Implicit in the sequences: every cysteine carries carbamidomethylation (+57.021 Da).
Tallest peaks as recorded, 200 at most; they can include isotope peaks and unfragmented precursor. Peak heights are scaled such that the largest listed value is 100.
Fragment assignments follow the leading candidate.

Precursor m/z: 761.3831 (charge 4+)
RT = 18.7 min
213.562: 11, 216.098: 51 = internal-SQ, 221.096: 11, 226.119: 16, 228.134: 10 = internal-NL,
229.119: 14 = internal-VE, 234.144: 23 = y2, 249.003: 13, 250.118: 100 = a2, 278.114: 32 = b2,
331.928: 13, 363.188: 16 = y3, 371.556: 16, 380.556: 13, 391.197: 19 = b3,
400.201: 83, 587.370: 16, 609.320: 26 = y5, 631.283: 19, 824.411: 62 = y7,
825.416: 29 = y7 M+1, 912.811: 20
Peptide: NYLQENLSTIRPSTESSANLSQFVESK
Estimated probability: 60%
Measured neutral mass: 3041.503 Da

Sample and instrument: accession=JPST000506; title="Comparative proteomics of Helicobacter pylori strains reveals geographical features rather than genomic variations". The sample: organism: Helicobacter pylori. Digest: trypsin.